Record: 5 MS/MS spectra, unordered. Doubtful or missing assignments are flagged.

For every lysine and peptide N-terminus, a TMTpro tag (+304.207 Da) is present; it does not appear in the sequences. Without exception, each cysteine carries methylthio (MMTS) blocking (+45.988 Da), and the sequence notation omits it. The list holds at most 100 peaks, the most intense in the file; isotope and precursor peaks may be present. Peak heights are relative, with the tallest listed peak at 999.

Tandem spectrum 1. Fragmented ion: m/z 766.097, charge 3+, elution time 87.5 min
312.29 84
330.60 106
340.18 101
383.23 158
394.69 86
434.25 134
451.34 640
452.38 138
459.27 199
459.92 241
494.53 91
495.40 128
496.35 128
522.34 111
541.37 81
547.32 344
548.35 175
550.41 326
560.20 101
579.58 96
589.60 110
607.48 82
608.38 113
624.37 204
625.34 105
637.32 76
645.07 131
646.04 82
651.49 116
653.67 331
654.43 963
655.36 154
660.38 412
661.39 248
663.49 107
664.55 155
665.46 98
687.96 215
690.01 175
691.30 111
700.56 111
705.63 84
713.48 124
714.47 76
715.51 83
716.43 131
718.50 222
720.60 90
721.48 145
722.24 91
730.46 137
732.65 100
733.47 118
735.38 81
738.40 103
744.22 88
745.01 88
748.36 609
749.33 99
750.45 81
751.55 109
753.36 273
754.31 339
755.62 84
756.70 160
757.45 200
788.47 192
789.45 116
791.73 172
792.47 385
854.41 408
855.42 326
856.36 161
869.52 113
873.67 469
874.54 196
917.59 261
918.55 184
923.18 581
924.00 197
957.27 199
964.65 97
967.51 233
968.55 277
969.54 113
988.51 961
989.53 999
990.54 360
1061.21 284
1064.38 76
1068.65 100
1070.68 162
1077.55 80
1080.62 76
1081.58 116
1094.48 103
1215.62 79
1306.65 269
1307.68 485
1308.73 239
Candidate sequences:
#1 EILQEAPELITEQLAHR with an M+2 precursor (confidence 0.90)
Share of listed intensity explained: 24%
Ion assignments: 312.29 (y(2)); 383.23 (y(3)); 434.25 (b(1)); 547.32 (b(2)); 624.37 (y(5)); 625.34 (y(5) isotope); 653.67 (y(11)++); 660.38 (b(3)); 664.55 (b(9)++); 735.38 (y(6)-H2O); 753.36 (y(6)); 754.31 (y(13)++); 788.47 (b(4)); 789.45 (b(4) isotope); 854.41 (y(7)); 967.51 (y(8)); 988.51 (b(6)); 1080.62 (y(9)); 1306.65 (y(11))

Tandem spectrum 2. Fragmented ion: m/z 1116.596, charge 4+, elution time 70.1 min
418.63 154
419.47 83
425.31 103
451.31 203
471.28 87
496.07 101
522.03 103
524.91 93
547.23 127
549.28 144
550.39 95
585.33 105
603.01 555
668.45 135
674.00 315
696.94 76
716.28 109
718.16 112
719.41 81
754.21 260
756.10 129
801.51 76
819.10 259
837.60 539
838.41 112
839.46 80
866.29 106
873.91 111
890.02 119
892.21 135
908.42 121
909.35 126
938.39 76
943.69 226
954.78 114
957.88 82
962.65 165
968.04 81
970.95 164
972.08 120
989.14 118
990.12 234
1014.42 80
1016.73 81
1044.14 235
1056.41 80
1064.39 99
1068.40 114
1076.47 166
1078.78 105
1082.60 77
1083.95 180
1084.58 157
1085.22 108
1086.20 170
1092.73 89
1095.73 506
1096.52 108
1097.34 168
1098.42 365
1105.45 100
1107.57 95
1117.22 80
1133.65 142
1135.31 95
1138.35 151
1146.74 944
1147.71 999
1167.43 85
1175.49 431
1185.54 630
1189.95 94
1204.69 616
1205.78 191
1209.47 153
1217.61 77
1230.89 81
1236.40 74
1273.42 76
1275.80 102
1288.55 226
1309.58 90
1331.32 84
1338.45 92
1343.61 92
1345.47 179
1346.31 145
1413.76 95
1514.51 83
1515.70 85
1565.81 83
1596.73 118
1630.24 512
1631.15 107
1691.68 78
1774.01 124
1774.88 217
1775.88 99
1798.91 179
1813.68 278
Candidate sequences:
#1 EKQQDATVEPETEVVGPELPDDLEPQAAPTSTK with an M+2 precursor (confidence 0.55)
#2 EKQQ(+0.98)DATVEPETEVVGPELPDDLEPQAAPTSTK with an M+1 precursor (confidence 0.15)
#3 EKQ(+0.98)QDATVEPETEVVGPELPDDLEPQAAPTSTK with an M+1 precursor (confidence 0.15)
Ion assignments (best match): 451.31 (y(1)); 603.01 (y(9)++); 837.60 (y(5)); 838.41 (y(5) isotope); 908.42 (y(6)); 962.65 (y(7)-NH3); 1097.34 (b(14)++); 1107.57 (y(8)); 1135.31 (y(19)++); 1146.74 (b(15)++); 1175.49 (b(16)++); 1204.69 (y(9)); 1205.78 (y(9) isotope); 1288.55 (b(18)++); 1343.61 (y(32)+++); 1774.01 (y(14))

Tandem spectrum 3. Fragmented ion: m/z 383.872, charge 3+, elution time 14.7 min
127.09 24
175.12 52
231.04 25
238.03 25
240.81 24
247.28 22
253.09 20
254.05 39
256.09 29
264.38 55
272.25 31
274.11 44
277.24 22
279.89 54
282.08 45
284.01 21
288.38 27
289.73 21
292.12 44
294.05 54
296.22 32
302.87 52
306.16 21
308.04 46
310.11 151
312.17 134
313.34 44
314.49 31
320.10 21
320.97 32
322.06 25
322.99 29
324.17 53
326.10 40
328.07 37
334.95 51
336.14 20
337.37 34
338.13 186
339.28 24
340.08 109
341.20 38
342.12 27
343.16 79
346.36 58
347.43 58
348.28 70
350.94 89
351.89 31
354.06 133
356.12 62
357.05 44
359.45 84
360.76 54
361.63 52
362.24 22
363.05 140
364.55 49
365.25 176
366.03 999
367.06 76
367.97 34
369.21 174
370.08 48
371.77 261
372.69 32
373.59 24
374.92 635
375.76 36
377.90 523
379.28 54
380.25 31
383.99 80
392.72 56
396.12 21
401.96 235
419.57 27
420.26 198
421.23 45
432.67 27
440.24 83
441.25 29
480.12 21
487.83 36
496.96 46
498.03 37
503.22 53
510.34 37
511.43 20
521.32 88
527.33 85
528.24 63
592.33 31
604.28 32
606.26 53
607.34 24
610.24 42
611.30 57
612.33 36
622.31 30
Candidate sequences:
#1 DTTSQHR with an M+1 precursor (confidence 0.98)
Share of listed intensity explained: 19%
Ion assignments: 175.12 (y(1)); 312.17 (y(2)); 365.25 (y(6)++); 377.90 (precursor-H2O+++); 420.26 (b(1)); 421.23 (b(1) isotope); 440.24 (y(3)); 441.25 (y(3) isotope); 521.32 (b(2)); 527.33 (y(4)); 622.31 (b(3))

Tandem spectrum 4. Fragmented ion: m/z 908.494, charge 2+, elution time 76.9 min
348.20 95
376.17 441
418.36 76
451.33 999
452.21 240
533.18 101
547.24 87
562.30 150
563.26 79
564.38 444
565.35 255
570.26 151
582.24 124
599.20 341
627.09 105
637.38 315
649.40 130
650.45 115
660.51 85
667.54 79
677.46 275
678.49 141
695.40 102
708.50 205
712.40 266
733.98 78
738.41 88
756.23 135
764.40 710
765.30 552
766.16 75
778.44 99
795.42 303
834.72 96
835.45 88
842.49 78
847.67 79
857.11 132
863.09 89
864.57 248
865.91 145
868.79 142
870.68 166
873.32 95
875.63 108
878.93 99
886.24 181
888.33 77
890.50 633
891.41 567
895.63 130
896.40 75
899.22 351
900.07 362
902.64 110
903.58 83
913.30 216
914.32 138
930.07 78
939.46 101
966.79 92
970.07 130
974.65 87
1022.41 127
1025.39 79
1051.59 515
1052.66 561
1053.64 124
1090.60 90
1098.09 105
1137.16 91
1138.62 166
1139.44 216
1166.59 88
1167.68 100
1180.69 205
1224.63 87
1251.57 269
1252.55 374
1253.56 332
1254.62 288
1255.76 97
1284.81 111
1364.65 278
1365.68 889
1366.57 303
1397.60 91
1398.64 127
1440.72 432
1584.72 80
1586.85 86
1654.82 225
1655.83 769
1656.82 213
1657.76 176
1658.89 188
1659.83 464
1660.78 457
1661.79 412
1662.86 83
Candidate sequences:
#1 AWSDCPQIIK with an M+1 precursor (confidence 0.90)
#2 AWSDCPQ(+0.98)IIK (confidence 0.10)
Share of listed intensity explained: 27%
Ion assignments (best match): 348.20 (a(1)); 376.17 (b(1)); 451.33 (y(1)); 452.21 (y(1) isotope); 562.30 (b(2)); 564.38 (y(2)); 649.40 (b(3)); 677.46 (y(3)); 678.49 (y(3) isotope); 764.40 (b(4)); 899.22 (precursor-H2O++); 902.64 (y(5)); 913.30 (b(5)); 914.32 (b(5) isotope); 1051.59 (y(6)); 1138.62 (b(7)); 1166.59 (y(7)); 1251.57 (b(8)); 1364.65 (b(9))

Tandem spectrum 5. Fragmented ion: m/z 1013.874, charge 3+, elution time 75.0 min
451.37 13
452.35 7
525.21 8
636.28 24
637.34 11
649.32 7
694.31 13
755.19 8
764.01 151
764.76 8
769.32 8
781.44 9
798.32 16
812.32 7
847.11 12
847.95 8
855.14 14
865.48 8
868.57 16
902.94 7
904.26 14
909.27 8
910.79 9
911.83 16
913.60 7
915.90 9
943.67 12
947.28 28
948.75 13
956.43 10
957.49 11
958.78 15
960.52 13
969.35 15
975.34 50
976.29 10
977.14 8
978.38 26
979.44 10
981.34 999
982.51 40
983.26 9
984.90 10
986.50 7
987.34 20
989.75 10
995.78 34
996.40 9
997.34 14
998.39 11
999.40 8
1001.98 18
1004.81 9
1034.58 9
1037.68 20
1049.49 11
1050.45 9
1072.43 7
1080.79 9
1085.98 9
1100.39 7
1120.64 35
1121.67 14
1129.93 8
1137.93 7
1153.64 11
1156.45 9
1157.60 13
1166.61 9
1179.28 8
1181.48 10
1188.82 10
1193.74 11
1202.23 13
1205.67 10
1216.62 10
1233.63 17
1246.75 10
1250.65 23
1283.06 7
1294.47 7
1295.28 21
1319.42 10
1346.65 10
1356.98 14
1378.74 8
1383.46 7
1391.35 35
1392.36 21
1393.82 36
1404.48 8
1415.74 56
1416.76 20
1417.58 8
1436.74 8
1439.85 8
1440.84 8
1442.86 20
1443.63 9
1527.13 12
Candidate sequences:
#1 ESDQTLAALLS(+79.97)PKESSGGEK (confidence 0.98)
Share of listed intensity explained: 55%
Ion assignments: 636.28 (b(3)); 764.01 (y(9)++); 947.28 (y(13)-H3PO4++); 978.38 (b(6)); 979.44 (b(6) isotope); 981.34 (precursor-H3PO4+++); 1120.64 (b(8)); 1121.67 (b(8) isotope); 1415.74 (b(11)-H3PO4); 1416.76 (b(11)-H3PO4 isotope)

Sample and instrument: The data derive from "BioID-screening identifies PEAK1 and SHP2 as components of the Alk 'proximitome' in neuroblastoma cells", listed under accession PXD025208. The biological source of the sample is Homo sapiens. Experimental condition: strain: neuroblastoma cell line expressing inducible ALK-BirA*; material: cells; extract: streptavidin pull-down of biotinylated proteins. The proteins had been digested by trypsin. These are CID spectra acquired on Orbitrap Fusion Lumos. Expect fragment mass errors of up to 0.5 m/z.